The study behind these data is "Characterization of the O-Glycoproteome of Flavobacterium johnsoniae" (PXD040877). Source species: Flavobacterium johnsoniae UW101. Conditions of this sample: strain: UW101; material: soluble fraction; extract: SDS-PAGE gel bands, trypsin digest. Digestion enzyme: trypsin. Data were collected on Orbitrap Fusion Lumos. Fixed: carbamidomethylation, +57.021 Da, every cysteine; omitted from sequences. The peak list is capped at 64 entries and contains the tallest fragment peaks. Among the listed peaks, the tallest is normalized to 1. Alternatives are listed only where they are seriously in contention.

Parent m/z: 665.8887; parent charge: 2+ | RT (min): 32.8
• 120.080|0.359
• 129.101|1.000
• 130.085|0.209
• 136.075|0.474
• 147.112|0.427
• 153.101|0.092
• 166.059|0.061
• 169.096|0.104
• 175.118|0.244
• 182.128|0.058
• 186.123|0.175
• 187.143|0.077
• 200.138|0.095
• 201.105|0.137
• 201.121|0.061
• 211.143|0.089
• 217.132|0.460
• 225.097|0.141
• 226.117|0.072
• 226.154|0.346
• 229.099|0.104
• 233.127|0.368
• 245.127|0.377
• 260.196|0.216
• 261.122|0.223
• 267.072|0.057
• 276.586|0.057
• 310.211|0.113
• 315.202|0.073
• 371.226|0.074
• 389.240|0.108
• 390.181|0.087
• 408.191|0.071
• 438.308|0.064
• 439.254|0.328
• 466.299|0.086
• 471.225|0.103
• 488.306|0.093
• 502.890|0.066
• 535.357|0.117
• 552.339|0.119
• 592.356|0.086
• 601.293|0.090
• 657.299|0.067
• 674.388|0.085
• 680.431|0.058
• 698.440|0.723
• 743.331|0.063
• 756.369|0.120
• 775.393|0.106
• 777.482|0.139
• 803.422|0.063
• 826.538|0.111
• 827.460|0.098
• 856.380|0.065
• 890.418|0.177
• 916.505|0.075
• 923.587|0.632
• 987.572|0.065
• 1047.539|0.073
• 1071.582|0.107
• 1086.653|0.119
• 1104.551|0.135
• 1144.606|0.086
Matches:
* FPYPKPLVEIK: 99%
Calculated monoisotopic mass: 1329.7697 Da
Explained intensity: 69%
Backbone bonds with an ion: 9 of 10
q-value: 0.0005
Organism: Flavobacterium johnsoniae
Order not shown by the fragments: P6-L7
Peak annotations: 120.080 = immonium F, 129.101 = y1-H2O, 130.085 = y1-NH3, 136.075 = immonium Y, 147.112 = y1, 211.143 = int PL, 217.132 = a2, 226.154 = int PK, 233.127 = int PY-CO, 245.127 = b2, 260.196 = y2, 261.122 = int PY, 310.211 = int PLV, 371.226 = y3-H2O, 389.240 = y3, 390.181 = b3-H2O, 408.191 = b3, 438.308 = int KPLV, 439.254 = int PLVE, 488.306 = y4, 535.357 = int PKPLV, 552.339 = int PLVEI, 592.356 = y10^2+, 680.431 = y6-H2O, 698.440 = y6, 826.538 = y7, 923.587 = y8, 1071.582 = b9, 1086.653 = y9